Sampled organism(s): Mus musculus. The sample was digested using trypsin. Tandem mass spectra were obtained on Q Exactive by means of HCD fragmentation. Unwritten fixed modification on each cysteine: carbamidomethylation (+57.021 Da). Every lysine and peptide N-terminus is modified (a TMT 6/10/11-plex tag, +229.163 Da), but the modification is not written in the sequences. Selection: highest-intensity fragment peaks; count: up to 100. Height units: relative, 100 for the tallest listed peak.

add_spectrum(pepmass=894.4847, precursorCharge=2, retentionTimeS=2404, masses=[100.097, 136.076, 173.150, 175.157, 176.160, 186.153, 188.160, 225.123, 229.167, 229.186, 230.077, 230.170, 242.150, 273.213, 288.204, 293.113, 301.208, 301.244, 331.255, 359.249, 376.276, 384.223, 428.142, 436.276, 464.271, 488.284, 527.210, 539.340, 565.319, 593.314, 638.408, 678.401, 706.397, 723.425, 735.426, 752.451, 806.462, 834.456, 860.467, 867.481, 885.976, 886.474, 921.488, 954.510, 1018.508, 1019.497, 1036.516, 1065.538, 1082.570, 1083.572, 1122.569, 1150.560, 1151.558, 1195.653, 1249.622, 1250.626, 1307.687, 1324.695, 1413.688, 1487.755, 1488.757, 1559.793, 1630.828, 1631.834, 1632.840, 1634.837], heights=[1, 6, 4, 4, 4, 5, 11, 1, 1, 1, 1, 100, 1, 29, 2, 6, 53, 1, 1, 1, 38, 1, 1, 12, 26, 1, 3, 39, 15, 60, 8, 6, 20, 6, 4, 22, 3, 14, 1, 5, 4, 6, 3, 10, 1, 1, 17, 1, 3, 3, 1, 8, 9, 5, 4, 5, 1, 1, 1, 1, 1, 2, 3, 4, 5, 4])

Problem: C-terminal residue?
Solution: That is lysine (K).

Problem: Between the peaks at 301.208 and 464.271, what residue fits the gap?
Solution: With a residue mass of 163.063, tyrosine (Y) matches the gap of 163.063.

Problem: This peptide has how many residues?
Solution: It has 11 residues.

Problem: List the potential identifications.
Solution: {"AYELQSDNVYK": "99%"}

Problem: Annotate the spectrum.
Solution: {"Imm-Y": 136.08, "DN internal": 230.08, "tag ion": 230.17, "LQ internal": 242.15, "a1+": 273.21, "YE internal": 293.11, "b1+": 301.21, "y1-NH3+": 359.25, "y1+": 376.28, "a2+": 436.28, "b2+": 464.27, "y2+": 539.34, "a3+": 565.32, "b3+": 593.31, "y3+": 638.41, "a4+": 678.40, "b4+": 706.40, "y4-NH3+": 735.43, "y4+": 752.45, "a5+": 806.46, "b5+": 834.46, "y5+": 867.48, "precursor-NH3++": 885.98, "precursor-NH3++ isotope": 886.47, "b6+": 921.49, "y6+": 954.51, "b7-H2O+": 1018.51, "b7-NH3+": 1019.50, "b7+": 1036.52, "y7-NH3+": 1065.54, "y7+": 1082.57, "y7+ isotope": 1083.57, "a8+": 1122.57, "b8+": 1150.56, "b8+ isotope": 1151.56, "y8+": 1195.65, "b9+": 1249.62, "b9+ isotope": 1250.63, "y9+": 1324.70, "y10+": 1487.76, "y10+ isotope": 1488.76}